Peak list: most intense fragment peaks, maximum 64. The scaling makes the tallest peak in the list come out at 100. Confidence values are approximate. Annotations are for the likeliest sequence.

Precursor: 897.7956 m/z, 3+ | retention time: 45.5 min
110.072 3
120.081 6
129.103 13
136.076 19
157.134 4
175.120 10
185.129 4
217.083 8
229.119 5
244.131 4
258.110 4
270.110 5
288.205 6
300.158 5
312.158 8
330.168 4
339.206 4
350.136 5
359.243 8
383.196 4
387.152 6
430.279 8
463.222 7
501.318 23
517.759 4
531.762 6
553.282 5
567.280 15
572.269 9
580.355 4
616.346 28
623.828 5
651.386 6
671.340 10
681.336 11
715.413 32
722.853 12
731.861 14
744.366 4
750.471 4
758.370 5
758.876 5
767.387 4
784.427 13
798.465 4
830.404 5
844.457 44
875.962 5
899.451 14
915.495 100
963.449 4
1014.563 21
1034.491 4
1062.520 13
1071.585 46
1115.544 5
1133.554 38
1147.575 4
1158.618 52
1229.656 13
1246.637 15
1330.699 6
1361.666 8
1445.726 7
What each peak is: y1 +R (175.120), y2 +L (288.205), y3 +A (359.243), y4 +A (430.279), y5 +A (501.318), y6 +D (616.346), y7 +V (715.413), y8 +E (844.457), y9 +A (915.495), y10 +V (1014.563), y11 +G (1071.585), y12 +S (1158.618), y13 +A (1229.656), y14 +T (1330.699), y15 +D (1445.726), b4 (387.152), b6 +GK (572.269), b7 +V (671.340), b8 +L (784.427), b9 +D (899.451), b10 +Y (1062.520), b10++ (531.762), b11 +A (1133.554), b11++ (567.280), b12 +I (1246.637), b12++ (623.828), b13 +D (1361.666), b13++ (681.336), b14++ +T (731.861), b15++ +A (767.387), b11-H2O (1115.544), b14-H2O++ (722.853), b15-H2O++ (758.370), b17-H2O++ (830.404), a2 (129.103), a3 (244.131), int. AI-CO (157.134), int. AI (185.129), int. DT (217.083), int. LD (229.119), int. DAA (258.110), int. AID (300.158), int. IDT-H2O (312.158), int. IDT (330.168), int. DYA (350.136), int. LDYA (463.222), imm Y (136.076), b15-H2O++ isotope (758.876)
Matches: {"VGDDGKVLDYAIDTASGVAEVDAAALR": 0.99}
PTMs: none | Formula: C115H187N31O43 | Calculated mass: 2690.3399 Da | Error: +9.3 ppm | Explained intensity: 91% | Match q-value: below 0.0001 | Protein: TonB family protein (DVU_3102, Q726K5) | Organism: Nitratidesulfovibrio vulgaris | Order taken from the database: V1-D4, G5-K6

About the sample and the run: The study covers Nitratidesulfovibrio vulgaris str. Hildenborough and Methanococcus maripaludis S2. Conditions of this sample: material: whole cells; medium: CCMA medium, anaerobic, 37 °C; time: stationary phase. Protease used: trypsin. Spectra were recorded on Orbitrap Exploris 480 using HCD fragmentation.